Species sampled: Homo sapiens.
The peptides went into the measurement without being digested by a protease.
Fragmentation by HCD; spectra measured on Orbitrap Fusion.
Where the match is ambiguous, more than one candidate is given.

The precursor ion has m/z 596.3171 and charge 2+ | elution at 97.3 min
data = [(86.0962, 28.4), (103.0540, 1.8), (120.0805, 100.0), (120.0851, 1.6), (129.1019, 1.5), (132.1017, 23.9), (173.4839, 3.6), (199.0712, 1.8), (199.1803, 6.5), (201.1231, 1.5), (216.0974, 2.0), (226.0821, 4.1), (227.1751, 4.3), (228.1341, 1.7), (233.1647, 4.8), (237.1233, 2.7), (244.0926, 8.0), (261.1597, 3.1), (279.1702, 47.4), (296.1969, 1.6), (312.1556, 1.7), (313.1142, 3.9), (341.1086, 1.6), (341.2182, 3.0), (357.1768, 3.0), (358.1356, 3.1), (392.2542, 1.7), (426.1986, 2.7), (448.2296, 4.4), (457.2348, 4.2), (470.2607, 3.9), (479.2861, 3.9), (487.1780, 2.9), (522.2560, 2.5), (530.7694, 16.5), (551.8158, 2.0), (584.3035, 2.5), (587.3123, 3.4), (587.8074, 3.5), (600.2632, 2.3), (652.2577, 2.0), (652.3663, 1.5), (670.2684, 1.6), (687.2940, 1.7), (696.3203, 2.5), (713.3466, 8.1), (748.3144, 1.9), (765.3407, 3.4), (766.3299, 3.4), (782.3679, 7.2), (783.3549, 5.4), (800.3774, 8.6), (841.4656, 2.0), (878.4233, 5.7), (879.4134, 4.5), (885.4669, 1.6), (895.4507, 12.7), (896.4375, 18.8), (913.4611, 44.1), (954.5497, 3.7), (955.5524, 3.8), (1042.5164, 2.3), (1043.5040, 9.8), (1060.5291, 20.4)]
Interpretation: LLNENESLFL (0.98)
Molecular formula: C54H86N12O18 | Monoisotopic mass: 1190.6183 Da | From protein: Ribosomal L1 domain-containing protein 1 (RSL1D1, O76021) | Location: 57-66 | Precursor neutral mass: 1190.620 Da
Fragment ions: y1 +L = 132.1017; y2 +F = 279.1702; y3 +L = 392.2542; y4 +S = 479.2861; b2 +LL = 227.1751; b3 +N = 341.2182; b4 +E = 470.2607; b5 +N = 584.3035; b6 +E = 713.3466; b7 +S = 800.3774; b8 +L = 913.4611; b9 +F = 1060.5291; y2-H2O = 261.1597; b6-NH3 = 696.3203; b7-H2O = 782.3679; b7-NH3 = 783.3549; b8-H2O = 895.4507; b8-NH3 = 896.4375; b9-H2O = 1042.5164; b9-NH3 = 1043.5040; a2 = 199.1803; a8 = 885.4669; precursor-H2O++ = 587.3123; precursor-NH3++ = 587.8074; internal SL = 201.1231; internal NE-CO = 216.0974; internal NE-H2O = 226.0821; internal LN = 228.1341; internal NE = 244.0926; internal LNE = 357.1768; internal NEN = 358.1356; internal NENE = 487.1780; imm L/I = 86.0962; imm F = 120.0805